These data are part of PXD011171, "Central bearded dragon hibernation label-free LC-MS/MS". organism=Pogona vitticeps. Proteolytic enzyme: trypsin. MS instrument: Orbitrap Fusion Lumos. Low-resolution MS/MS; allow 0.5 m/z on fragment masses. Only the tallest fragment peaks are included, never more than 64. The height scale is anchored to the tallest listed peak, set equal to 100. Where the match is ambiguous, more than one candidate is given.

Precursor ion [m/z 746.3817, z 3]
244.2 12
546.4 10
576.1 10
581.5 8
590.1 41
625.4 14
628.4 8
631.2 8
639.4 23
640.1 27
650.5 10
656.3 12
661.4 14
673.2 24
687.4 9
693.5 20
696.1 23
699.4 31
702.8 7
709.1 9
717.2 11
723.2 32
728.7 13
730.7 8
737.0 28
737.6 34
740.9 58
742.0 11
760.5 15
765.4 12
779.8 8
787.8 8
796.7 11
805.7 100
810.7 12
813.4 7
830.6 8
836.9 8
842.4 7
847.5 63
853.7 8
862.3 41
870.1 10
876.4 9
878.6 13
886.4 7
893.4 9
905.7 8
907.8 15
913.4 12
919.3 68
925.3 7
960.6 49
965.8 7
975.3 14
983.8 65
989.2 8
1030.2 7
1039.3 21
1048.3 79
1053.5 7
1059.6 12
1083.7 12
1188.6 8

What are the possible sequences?
AAEENIHQREVISVDRSGGGL, high, 99%

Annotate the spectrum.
{"546.4": "y6", "661.4": "y7", "760.5": "y8", "847.5": "y9", "960.6": "y10", "1059.6": "y11", "1188.6": "y12", "673.2": "y13^2+", "737.0": "y14^2+", "805.7": "y15^2+", "862.3": "y16^2+", "919.3": "y17^2+", "983.8": "y18^2+", "656.3": "y18^3+", "1048.3": "y19^2+", "699.4": "y19^3+", "1083.7": "y20^2+", "723.2": "y20^3+", "628.4": "b6", "765.4": "b7", "893.4": "b8", "590.1": "b10^2+", "639.4": "b11^2+", "696.1": "b12^2+", "1053.5": "b20^2+", "702.8": "b20^3+", "830.6": "y9-17", "796.7": "y15-18^2+", "1039.3": "y19-18^2+", "876.4": "b8-17", "244.2": "a3"}

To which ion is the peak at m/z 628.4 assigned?
m/z 628.4 is assigned as b6, that is, the first 6 residues (AAEENI), charge 1+.